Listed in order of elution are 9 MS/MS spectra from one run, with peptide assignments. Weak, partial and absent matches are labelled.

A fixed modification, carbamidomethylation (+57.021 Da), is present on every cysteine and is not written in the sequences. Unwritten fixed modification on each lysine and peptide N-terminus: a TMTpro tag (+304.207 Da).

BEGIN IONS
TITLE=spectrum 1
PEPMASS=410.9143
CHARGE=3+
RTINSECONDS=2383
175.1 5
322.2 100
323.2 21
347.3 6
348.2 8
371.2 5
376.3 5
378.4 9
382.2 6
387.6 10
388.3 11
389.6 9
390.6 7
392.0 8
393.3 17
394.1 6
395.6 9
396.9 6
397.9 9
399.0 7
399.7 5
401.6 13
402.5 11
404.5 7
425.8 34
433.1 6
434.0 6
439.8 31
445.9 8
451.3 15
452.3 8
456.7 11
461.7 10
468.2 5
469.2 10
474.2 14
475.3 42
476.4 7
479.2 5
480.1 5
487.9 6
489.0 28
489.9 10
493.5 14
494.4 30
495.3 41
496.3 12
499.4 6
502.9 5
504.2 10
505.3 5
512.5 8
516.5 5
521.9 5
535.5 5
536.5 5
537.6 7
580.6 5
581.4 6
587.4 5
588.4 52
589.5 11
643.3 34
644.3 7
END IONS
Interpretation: GLIPAYHR - likely, 75%
Fragment ions: 175.1 is y1 | 322.2 is y5^2 | 451.3 is b6-H2O^2 | 475.3 is y3 or b2 | 588.4 is b3 | 589.5 is b3 13C | 643.3 is y5 | 644.3 is y5 13C

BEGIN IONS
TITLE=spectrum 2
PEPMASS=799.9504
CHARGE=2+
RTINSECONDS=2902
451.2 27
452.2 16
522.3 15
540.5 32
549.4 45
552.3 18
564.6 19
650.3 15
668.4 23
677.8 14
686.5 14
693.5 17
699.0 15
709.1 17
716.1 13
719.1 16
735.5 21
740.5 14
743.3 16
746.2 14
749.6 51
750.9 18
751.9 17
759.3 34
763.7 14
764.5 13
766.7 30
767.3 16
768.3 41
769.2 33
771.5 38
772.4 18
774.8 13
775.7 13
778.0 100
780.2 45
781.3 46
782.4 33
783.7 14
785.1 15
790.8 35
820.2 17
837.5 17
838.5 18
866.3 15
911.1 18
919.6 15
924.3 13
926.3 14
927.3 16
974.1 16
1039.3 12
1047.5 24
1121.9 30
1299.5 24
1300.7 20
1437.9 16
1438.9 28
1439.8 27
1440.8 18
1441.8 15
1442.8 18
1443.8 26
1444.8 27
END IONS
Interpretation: SLYYTDTK - very likely, 90%
Fragment ions: 451.2 is y1 | 552.3 is y2 | 650.3 is b3-H2O or y3-NH3 | 668.4 is b3 | 768.3 is y4 | 790.8 is precursor-H2O^2 | 1047.5 is b6

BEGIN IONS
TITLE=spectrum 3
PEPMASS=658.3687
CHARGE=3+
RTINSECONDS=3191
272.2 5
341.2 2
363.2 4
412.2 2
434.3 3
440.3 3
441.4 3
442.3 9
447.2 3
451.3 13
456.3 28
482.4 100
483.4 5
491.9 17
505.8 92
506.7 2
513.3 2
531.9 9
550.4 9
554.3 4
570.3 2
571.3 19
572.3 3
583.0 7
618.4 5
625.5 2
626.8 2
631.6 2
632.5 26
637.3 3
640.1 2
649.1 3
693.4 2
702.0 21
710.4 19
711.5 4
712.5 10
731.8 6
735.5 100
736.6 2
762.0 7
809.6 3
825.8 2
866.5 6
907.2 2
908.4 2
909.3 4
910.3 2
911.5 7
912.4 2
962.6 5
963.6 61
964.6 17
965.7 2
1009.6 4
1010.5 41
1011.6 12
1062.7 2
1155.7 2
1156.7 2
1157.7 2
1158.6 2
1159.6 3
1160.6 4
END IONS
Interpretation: EHPGWVPGVCVK - near certain, 99%
Fragment ions: 363.2 is b4^2 | 451.3 is y1 | 456.3 is b5^2 | 482.4 is y6^2 | 505.8 is b6^2 | 531.9 is y7^2 | 550.4 is y2 | 571.3 is b2 | 572.3 is b2 13C | 583.0 is b8^2 | 632.5 is b9^2 | 702.0 is y10^2 | 710.4 is y3 | 711.5 is y3 13C | 712.5 is b10^2 | 809.6 is y4 | 866.5 is y5 | 911.5 is b5 | 912.4 is b5 13C | 963.6 is y6 | 964.6 is y6 13C | 1010.5 is b6 | 1011.6 is b6 13C | 1062.7 is y7

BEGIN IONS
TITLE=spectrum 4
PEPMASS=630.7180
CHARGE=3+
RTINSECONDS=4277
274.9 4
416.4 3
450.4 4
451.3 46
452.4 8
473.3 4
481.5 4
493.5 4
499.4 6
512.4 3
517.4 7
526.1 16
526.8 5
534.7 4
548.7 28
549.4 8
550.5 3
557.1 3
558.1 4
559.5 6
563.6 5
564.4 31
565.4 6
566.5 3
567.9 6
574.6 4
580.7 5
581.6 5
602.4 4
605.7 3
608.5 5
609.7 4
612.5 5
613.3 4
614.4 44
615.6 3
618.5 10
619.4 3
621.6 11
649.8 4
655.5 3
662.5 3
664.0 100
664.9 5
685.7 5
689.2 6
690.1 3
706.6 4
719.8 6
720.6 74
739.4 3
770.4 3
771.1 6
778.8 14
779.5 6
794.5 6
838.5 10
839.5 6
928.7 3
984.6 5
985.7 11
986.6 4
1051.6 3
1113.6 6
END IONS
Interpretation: HVLVEDVMVLK - near certain, 98%
Fragment ions: 451.3 is y1 | 452.4 is y1 13C | 499.4 is b6^2 | 548.7 is b7^2 | 564.4 is y2 | 565.4 is y2 13C | 614.4 is b8^2 | 664.0 is b9^2 | 720.6 is b10^2 | 794.5 is y4

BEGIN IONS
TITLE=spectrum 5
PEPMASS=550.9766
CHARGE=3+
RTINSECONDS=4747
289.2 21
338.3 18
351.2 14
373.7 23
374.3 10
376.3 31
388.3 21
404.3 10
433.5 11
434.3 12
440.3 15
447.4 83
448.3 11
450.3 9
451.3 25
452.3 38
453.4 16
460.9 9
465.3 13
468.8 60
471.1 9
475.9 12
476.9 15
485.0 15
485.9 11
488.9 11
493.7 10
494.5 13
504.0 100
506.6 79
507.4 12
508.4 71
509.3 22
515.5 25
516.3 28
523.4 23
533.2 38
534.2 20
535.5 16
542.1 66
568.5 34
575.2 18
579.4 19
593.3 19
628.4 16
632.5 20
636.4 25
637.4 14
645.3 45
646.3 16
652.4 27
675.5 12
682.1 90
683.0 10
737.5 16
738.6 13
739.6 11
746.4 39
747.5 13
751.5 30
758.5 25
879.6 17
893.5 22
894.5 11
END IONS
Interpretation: ELQAFLEQVNR - very likely, 90%
Fragment ions: 289.2 is y2 | 388.3 is y3 | 434.3 is b1 | 447.4 is b5^2 | 488.9 is y8^2 | 504.0 is b6^2 | 516.3 is y4 | 568.5 is b7^2 | 632.5 is b8^2 | 645.3 is y5 | 646.3 is y5 13C | 675.5 is b3 | 682.1 is b9^2 | 746.4 is b4 | 747.5 is b4 13C | 758.5 is y6 | 893.5 is b5 | 894.5 is b5 13C

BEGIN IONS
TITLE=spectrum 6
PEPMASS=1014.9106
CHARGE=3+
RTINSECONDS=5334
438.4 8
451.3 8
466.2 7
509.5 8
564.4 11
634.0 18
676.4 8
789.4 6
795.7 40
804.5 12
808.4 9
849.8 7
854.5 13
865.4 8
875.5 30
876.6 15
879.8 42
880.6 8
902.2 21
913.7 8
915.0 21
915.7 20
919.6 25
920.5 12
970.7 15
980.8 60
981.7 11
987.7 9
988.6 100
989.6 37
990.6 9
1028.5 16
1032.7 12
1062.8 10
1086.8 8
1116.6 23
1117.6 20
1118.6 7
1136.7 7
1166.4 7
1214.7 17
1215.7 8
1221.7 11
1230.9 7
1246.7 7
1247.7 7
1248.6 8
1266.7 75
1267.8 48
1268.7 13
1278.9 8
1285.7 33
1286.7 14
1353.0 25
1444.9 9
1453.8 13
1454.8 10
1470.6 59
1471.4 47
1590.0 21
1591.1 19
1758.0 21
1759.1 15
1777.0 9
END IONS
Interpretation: ELQEALPEAPAPLLPHITATSLLGTR - very likely, 90%
Fragment ions: 438.4 is b5^2 | 634.0 is y12^2 | 795.7 is y15^2 | 804.5 is b4 | 875.5 is b5 | 876.6 is b5 13C | 879.8 is y17^2 | 915.0 is y18^2 | 919.6 is y9 | 920.5 is y9 13C | 970.7 is y19-H2O^2 or b6-H2O | 988.6 is b6 | 989.6 is b6 13C | 1028.5 is y20^2 | 1032.7 is y10 | 1062.8 is b17^2 | 1214.7 is b8 | 1215.7 is b8 13C | 1248.6 is y24^2 or y12-H2O | 1266.7 is y12 | 1267.8 is y12 13C | 1285.7 is b9 | 1286.7 is b9 13C | 1453.8 is b11 | 1454.8 is b11 13C | 1590.0 is y15 | 1591.1 is y15 13C | 1758.0 is y17 | 1759.1 is y17 13C | 1777.0 is b14

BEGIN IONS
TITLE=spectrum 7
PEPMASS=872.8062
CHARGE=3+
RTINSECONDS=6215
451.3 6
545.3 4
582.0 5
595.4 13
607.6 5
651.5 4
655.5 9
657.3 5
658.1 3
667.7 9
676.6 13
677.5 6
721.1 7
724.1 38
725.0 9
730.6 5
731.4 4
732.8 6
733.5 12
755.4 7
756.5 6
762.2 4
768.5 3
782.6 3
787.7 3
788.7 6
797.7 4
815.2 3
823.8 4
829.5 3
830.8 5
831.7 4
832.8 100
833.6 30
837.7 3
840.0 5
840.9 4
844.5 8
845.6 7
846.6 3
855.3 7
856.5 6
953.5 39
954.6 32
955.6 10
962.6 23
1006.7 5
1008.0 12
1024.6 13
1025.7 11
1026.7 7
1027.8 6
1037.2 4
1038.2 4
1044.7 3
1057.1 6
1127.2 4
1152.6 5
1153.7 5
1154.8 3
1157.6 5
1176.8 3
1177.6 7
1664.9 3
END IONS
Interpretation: GLTWLMEDTLQAPTPLQIER - very likely, 90%
Fragment ions: 545.3 is y4 | 676.6 is b9^2 | 724.1 is b10-H2O^2 | 755.4 is y6 | 832.8 is b12^2 | 953.5 is y8 | 1024.6 is y9 | 1152.6 is y10

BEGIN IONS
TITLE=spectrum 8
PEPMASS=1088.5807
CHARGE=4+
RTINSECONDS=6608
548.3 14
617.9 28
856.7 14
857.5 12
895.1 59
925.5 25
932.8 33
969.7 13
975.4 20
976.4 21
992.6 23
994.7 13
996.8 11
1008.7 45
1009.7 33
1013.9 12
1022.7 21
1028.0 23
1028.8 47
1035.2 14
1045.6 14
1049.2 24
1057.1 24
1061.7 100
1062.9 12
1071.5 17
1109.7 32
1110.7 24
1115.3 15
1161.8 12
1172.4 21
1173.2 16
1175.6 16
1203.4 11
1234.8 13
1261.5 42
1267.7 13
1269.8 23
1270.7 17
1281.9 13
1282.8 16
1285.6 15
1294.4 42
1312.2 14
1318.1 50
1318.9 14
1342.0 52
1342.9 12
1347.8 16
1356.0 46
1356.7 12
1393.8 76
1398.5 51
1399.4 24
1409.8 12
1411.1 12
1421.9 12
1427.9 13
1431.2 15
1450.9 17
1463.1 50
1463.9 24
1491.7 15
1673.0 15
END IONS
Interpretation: YEDVNPVLLSGPEAPWRDPELLEGTCTPVQLVALIR - very likely, 90%
Fragment ions: 925.5 is b5 | 1008.7 is y9 | 1009.7 is y9 13C | 1022.7 is b6 | 1109.7 is y10 | 1110.7 is y10 13C | 1172.4 is b18^2 | 1234.8 is b8 | 1269.8 is y11 | 1270.7 is y11 13C | 1285.6 is b20^2 | 1318.1 is y23^2 | 1342.0 is b21^2 | 1347.8 is b9 | 1398.5 is b22^2 | 1409.8 is y13-H2O | 1421.9 is y25-H2O^2 | 1427.9 is y13 | 1431.2 is y25^2 | 1463.1 is b23^2 | 1491.7 is b11 or b24^2

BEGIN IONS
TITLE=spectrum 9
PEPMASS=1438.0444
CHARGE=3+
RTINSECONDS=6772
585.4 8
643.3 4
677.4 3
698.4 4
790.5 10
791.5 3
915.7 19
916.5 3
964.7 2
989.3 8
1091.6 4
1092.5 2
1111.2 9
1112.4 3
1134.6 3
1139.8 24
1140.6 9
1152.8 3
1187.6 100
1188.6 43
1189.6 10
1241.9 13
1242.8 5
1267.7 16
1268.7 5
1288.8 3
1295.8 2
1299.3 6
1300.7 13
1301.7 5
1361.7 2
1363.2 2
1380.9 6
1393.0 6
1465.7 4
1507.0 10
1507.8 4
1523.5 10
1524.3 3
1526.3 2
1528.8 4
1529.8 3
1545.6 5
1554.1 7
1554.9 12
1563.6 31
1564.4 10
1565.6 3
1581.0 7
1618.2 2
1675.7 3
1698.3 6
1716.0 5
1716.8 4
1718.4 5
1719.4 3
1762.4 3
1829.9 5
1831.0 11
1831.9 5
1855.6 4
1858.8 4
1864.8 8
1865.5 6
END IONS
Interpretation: TLSAISSSTDPTSYDGFGPFM(ox)PGFDIIPYNDLPALER - near certain, 99%
Fragment ions: 585.4 is y5 | 677.4 is b4 | 698.4 is y6 | 790.5 is b5 | 791.5 is b5 13C | 915.7 is y16^2 | 964.7 is b7 | 989.3 is y17^2 | 1111.2 is y19^2 | 1134.6 is b9-H2O | 1139.8 is y20^2 | 1152.8 is b9 | 1187.6 is y10 | 1188.6 is y10 13C | 1241.9 is y22^2 or b21^2 | 1267.7 is b10 | 1268.7 is b10 13C | 1299.3 is y23^2 | 1300.7 is y11 | 1301.7 is y11 13C | 1380.9 is y24^2 | 1507.0 is b26^2 | 1523.5 is y27^2 | 1528.8 is y13 | 1529.8 is y13 13C | 1563.6 is b27^2 | 1718.4 is y31^2 | 1829.9 is y16 | 1831.0 is b15 | 1831.9 is b15 13C

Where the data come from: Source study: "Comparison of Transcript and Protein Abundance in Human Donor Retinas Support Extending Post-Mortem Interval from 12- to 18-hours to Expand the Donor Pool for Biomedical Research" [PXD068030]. The sample was obtained from Homo sapiens. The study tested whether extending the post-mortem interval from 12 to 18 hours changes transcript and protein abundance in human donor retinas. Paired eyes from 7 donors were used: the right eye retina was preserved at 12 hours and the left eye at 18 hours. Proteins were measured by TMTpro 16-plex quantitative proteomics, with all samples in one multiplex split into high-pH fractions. Proteins were proteolysed with trypsin. Spectra were recorded on Orbitrap Eclipse using CID fragmentation. Fragment tolerance: 0.5 m/z.